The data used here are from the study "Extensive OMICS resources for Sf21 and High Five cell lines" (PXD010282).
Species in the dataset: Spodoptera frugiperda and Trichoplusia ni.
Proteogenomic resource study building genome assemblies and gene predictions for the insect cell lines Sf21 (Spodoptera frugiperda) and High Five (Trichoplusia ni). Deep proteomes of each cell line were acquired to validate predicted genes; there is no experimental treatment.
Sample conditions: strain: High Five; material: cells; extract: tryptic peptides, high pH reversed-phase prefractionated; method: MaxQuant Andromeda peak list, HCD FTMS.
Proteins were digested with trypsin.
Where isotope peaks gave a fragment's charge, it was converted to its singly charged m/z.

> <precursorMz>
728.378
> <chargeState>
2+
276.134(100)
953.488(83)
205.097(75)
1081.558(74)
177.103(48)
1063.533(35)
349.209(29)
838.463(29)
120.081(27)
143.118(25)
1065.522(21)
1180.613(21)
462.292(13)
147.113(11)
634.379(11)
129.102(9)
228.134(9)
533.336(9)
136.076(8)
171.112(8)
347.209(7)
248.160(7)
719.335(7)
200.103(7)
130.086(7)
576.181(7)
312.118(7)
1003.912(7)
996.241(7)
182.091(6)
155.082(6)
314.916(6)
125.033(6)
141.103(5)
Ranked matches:
1. GFAVQDGFTALTTK (confidence 0.99)
Modifications: none
Molecular formula: C66H102N16O21
Calculated mass: 1454.7405 Da
Matched intensity: 86%
Cleavages seen: 11 of 13
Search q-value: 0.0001
Organism: Trichoplusia ni
Order not shown by the fragments: G1-F2, G7-F8
Matched peaks:
120.081  imm. F
129.102  y1-H2O
130.086  y1-NH3
143.118  int(AV-CO)
147.113  y1
171.112  int(AV)
177.103  a2
205.097  b2
228.134  int(VQ)
248.160  y2
276.134  b3
349.209  y3
462.292  y4
533.336  y5
634.379  y6
838.463  y8
953.488  y9
1063.533  y10-H2O
1081.558  y10
1180.613  y11